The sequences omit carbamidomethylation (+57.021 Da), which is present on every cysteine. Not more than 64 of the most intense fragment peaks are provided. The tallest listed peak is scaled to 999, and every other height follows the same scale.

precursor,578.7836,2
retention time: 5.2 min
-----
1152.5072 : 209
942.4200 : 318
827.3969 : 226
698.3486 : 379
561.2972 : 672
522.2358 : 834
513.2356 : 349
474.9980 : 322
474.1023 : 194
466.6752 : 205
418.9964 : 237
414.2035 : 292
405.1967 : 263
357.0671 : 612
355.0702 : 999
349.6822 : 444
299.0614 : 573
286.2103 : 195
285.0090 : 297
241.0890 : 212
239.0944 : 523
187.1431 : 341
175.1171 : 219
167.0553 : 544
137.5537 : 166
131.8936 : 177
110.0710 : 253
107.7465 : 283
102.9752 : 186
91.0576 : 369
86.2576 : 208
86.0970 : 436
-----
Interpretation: ITDEHGETVR
Assignment confidence: confident
Other candidates: none
Modifications: none
Theoretical neutral mass: 1155.5520 Da
Share of listed intensity explained: 44%
Protein: Carrier domain-containing protein (ASPBRDRAFT_131188, A0A1L9UCM5)
Protein positions: 361-370
Order not shown by the fragments: G6-V9
Identified fragments: imm L/I = 86.0970; imm H = 110.0710; y1 = 175.1171; a2 = 187.1431; y6²⁺ = 349.6822; y7-H2O²⁺ = 405.1967; y7²⁺ = 414.2035; y9-H2O²⁺ = 513.2356; y9²⁺ = 522.2358; y5 = 561.2972; y6 = 698.3486; y7 = 827.3969; y8 = 942.4200

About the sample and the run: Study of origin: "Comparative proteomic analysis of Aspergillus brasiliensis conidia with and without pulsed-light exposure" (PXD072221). This one is from Aspergillus brasiliensis CBS 101740. Shotgun proteomics compared Aspergillus brasiliensis conidia exposed to a high-fluence pulsed-light treatment (xenon lamp) with untreated conidia, to assess molecular alterations such as oxidative damage. Four biological replicates per condition, label-free. Recorded for this sample: strain: CBS 101740; material: conidia; treatment: untreated control; dose: 0 J/cm2. Peptides were generated by digestion with trypsin. Data were collected on Q Exactive HF.